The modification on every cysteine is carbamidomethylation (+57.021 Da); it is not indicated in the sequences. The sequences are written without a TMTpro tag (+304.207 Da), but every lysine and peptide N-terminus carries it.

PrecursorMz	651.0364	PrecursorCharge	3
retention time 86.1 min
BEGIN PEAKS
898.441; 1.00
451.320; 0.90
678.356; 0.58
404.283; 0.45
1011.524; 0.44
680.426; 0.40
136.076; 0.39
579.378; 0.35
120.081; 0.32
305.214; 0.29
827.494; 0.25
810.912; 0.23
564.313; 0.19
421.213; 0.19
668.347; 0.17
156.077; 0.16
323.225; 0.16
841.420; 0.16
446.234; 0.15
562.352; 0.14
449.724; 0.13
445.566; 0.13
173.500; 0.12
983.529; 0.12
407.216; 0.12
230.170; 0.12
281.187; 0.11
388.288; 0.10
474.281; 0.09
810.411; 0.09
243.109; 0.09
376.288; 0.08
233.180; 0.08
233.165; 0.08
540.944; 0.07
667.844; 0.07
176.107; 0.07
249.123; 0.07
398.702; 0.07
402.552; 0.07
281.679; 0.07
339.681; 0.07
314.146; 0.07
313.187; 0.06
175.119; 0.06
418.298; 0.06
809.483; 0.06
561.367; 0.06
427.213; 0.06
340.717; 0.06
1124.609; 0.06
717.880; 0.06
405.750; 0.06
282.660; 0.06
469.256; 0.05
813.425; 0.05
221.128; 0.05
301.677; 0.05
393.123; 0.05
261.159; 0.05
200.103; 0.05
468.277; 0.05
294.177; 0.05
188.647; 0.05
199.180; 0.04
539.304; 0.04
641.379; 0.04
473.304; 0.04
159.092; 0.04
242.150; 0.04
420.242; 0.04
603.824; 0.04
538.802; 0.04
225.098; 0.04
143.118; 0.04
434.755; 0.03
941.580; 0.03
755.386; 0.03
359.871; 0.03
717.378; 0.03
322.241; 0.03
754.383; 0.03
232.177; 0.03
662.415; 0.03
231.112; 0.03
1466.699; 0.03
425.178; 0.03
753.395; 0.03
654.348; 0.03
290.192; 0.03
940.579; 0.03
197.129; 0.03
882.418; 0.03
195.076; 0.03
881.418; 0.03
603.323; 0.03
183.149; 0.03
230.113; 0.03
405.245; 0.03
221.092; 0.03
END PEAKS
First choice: VCNYGLIFTQK - 99%
Chemical formula: C77[13C]14H145N17[15N]4O23S | Mass error: -1.0 ppm | Intensity explained: 61% | Cleavages seen: 10 of 10 | Protein: Non-selective voltage-gated ion channel VDAC3 (Vdac3, Q9R1Z0) | Species: Rattus norvegicus
Fragment matches: 120.081 is immonium F, 136.076 is immonium Y, 221.092 is internal YG, 221.128 is internal FT-CO, 230.113 is internal TQ, 231.112 is internal FT-H2O, 233.165 is internal IF-CO, 249.123 is internal FT, 261.159 is internal IF, 281.679 is y2-NH3++, 290.192 is y2++, 305.214 is tag ion, 340.717 is y3++, 376.288 is a1+, 404.283 is b1+, 405.245 is y4-H2O++, 451.320 is y1+, 561.367 is y2-H2O+, 562.352 is y2-NH3+, 564.313 is b2+, 579.378 is y2+, 662.415 is y3-H2O+, 678.356 is b3+, 680.426 is y3+, 809.483 is y4-H2O+, 813.425 is a4+, 827.494 is y4+, 841.420 is b4+, 881.418 is b5-NH3+, 882.418 is b5-NH3+ isotope, 898.441 is b5+, 940.579 is y5+, 941.580 is y5+ isotope, 983.529 is a6+, 1011.524 is b6+, 1124.609 is b7+

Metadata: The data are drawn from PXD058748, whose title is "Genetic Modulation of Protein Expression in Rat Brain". The analysed material came from Rattus norvegicus. Conditions of this sample: material: whole brain. The protease used was trypsin. Peptides were fragmented with HCD and the spectra were recorded on Orbitrap Fusion.